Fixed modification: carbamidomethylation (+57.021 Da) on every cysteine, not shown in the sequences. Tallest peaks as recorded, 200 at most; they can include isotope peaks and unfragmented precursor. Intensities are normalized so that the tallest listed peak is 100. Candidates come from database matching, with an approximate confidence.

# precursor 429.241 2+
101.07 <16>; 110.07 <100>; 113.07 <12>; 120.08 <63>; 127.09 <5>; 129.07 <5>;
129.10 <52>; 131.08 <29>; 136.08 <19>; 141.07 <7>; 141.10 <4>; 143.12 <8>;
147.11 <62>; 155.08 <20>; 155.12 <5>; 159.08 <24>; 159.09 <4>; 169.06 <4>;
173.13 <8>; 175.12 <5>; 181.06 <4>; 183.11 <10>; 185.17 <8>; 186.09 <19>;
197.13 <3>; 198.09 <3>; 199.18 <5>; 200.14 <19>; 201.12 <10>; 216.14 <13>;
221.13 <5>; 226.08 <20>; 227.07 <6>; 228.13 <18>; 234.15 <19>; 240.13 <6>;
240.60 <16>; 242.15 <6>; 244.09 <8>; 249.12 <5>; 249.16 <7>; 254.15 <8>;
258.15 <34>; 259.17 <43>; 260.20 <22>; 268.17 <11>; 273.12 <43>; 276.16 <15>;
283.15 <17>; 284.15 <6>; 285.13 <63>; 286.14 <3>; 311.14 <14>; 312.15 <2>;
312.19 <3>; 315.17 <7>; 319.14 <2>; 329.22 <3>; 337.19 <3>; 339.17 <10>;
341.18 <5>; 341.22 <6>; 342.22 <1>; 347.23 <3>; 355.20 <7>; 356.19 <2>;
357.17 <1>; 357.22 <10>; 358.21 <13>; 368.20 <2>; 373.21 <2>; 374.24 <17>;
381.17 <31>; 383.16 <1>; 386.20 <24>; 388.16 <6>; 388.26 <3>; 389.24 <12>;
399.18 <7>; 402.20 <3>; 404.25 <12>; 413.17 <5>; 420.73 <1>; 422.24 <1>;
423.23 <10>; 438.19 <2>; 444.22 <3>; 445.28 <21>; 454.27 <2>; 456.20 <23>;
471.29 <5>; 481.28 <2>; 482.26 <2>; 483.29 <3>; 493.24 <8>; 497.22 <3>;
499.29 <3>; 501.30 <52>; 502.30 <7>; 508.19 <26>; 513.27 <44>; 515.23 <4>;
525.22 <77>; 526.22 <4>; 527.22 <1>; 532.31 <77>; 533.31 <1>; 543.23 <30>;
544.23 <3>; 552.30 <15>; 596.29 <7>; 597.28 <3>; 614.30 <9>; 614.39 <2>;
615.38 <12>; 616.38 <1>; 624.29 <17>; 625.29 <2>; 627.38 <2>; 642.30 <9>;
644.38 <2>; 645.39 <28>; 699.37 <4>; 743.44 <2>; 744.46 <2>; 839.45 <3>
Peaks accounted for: y1 at 147.11; y2 at 234.15; y3 at 347.23; y4 at 404.25; y5 at 501.30; y6 at 614.39; b2 at 244.09; y1-H2O at 129.10; y2-H2O at 216.14; y3-H2O at 329.22; y5-H2O at 483.29; y5-H2O++ at 242.15; b2-H2O at 226.08; b2-NH3 at 227.07; b3-H2O at 339.17; b5-H2O at 493.24; a1 at 101.07; p-NH3++ at 420.73; y5 isotope at 502.30
Match: QDIPGLSK
Probability: 0.90
Modified residues: none | Calculated mass: 856.4654 Da | Explained intensity: 18% | Bond coverage: 6 of 7 | Protein match: ABC transporter permease (HMPREF9195_00121, A0AA87NP00) | Stretches of unproven order: Q1-D2
Apparently also in the isolation window: HFNGSVLSANIK/3 at m/z 429.57, with y2 at 260.20; b2 at 285.13; y3 at 374.24; b3 at 399.18; y4 at 445.28; b4 at 456.20; y5 at 532.31; b5 at 543.23; b6 at 642.30; y6 at 645.39; y7 at 744.46

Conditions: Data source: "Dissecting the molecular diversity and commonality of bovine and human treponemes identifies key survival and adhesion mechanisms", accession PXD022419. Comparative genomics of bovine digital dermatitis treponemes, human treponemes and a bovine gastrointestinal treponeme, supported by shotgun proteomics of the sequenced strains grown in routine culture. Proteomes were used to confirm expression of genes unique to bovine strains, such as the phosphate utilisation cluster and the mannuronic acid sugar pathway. Enzyme used for proteolysis: trypsin. Data were collected on Q Exactive.